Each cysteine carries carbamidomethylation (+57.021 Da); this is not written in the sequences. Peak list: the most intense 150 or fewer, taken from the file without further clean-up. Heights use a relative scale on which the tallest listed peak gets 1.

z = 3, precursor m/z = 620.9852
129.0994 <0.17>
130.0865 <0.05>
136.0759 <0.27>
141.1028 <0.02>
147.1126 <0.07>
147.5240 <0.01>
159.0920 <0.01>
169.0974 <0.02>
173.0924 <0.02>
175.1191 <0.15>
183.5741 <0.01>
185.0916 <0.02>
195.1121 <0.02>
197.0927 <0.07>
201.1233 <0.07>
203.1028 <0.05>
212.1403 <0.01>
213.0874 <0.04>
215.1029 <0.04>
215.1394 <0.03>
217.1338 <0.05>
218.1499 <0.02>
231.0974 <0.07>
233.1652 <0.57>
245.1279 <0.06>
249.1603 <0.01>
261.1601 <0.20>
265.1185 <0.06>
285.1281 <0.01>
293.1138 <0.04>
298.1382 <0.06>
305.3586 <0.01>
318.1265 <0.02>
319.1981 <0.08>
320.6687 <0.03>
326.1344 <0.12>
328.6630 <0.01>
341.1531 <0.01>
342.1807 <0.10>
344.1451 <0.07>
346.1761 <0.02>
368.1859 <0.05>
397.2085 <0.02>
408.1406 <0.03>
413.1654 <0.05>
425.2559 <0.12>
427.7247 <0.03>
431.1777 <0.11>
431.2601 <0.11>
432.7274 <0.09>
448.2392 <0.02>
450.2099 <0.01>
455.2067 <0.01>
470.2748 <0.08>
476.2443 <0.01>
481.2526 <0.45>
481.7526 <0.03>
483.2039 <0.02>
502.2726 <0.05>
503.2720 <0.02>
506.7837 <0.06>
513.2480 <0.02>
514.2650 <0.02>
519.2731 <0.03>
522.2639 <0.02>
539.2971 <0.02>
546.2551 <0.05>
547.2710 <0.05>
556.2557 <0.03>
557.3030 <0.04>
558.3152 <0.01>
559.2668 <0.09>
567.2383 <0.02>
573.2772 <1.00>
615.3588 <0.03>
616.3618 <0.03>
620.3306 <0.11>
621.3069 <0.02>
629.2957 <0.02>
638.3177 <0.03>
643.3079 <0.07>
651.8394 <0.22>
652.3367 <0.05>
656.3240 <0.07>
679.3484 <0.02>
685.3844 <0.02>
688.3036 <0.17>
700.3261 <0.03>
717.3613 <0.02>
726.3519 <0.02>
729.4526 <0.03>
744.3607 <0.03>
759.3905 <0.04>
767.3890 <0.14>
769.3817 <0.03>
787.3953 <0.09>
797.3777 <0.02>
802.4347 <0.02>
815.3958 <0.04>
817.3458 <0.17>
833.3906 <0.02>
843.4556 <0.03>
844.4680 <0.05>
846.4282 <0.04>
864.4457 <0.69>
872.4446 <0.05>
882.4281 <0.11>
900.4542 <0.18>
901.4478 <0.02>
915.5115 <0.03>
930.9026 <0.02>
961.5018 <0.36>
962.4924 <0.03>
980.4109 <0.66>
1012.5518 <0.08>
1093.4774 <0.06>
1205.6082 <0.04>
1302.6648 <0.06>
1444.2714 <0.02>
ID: [Acetyl]-ATESKPPFPPFTAETAK
Chance of being right: 0.99
Not ruled out: n/a
PTMs: acetylation on the N-terminus
Chemical formula: C86H129N19O27
Bond coverage: 13 of 16
Protein match: DUF1348-domain-containing protein (SMACR_02881, A0A8S8ZS58)
Position in protein: 2-18
Order taken from the database: A1-T2, P7-F8, F11-T12
Interpreted peaks: 147.1126 [y1], 218.1499 [y2], 319.1981 [y3], 448.2392 [y4], 519.2731 [y5], 767.3890 [y7], 864.4457 [y8], 432.7274 [y8++], 961.5018 [y9], 481.2526 [y9++], 1205.6082 [y11], 1302.6648 [y12], 651.8394 [y12++], 759.3905 [y14++], 215.1029 [b2], 344.1451 [b3], 431.1777 [b4], 559.2668 [b5], 656.3240 [b6], 328.6630 [b6++], 900.4542 [b8], 130.0865 [y1-NH3], 201.1233 [y2-NH3], 846.4282 [y8-H2O], 197.0927 [b2-H2O], 326.1344 [b3-H2O], 413.1654 [b4-H2O], 638.3177 [b6-H2O], 368.1859 [b7-H2O++], 882.4281 [b8-H2O], 872.4446 [a8], 318.1265 [int TES], 342.1807 [int PPF], 346.1761 [int PFT], 470.2748 [int KPPF], 514.2650 [int PPFTA], 546.2551 [int PFTAE], 643.3079 [int PPFTAE], 481.7526 [y9++ isotope], 652.3367 [y12++ isotope]
Apparently also in the isolation window: FLYEDPWDR/2 at m/z 620.79, with 175.1191 [y1], 261.1601 [b2], 573.2772 [y4], 688.3036 [y5], 817.3458 [y6], 980.4109 [y7]

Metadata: This sample is of Sordaria macrospora origin. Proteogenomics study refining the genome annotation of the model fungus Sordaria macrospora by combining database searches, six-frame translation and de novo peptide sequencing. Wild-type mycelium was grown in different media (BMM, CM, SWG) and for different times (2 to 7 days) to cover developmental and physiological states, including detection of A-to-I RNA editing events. Sample conditions: strain: R19027 (wild type); genotype: wild type; genome: PRJNA391581; material: mycelium; time: 7 days; medium: BMM liquid medium; method: trypsin digestion, pH 8. The digesting enzyme was trypsin.